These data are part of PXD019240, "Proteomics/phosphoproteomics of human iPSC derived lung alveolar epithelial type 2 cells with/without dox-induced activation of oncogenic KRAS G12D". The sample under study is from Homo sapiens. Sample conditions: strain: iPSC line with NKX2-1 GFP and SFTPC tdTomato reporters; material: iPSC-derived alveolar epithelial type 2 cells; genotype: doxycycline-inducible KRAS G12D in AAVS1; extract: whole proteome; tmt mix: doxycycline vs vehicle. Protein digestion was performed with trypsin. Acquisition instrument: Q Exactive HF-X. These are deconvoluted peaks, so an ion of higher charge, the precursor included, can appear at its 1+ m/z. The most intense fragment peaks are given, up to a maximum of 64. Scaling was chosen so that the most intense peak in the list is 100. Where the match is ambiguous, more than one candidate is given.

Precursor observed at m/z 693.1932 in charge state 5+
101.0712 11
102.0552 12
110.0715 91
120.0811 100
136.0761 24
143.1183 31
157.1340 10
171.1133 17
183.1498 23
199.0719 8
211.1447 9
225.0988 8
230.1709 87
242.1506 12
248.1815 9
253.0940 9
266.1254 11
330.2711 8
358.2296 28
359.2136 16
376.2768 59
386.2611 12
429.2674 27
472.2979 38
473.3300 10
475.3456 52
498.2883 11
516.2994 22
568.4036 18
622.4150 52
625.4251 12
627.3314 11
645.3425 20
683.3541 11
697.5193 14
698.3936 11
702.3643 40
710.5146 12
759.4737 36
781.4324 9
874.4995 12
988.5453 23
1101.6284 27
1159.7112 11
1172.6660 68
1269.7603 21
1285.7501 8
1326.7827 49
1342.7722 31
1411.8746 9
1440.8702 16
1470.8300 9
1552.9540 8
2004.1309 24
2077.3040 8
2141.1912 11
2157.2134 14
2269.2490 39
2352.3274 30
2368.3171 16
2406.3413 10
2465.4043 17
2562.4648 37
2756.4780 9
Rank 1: (tmt)-EIPETTPIEEVK(tmt)GLFK(tmt)SENC(cam)PK(tmt)
Estimated probability: 90%
Alternatives: -
Modified residues: a TMT 6/10/11-plex tag on the N-terminus, a TMT 6/10/11-plex tag on K12, a TMT 6/10/11-plex tag on K16, carbamidomethylation on C20 and a TMT 6/10/11-plex tag on K22 | Formula: C144[13C]16H261N31[15N]4O46S | Calculated monoisotopic mass: 3460.9299 Da | Cleavages seen: 8 of 21 | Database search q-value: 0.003 | From protein: La-related protein 4 (LARP4, Q71RC2) | Neutral mass: 3460.930 Da | Stretches of unproven order: P3-E4, E9-C20
Assigned peaks:
102.0552 imm E
120.0811 imm F
230.1709 intact tag
359.2136 b1+
376.2768 y1+
472.2979 b2+
473.3300 y2+
698.3936 b4+
781.4324 b5-H2O+
2352.3274 y14+
2465.4043 y15+
2562.4648 y16+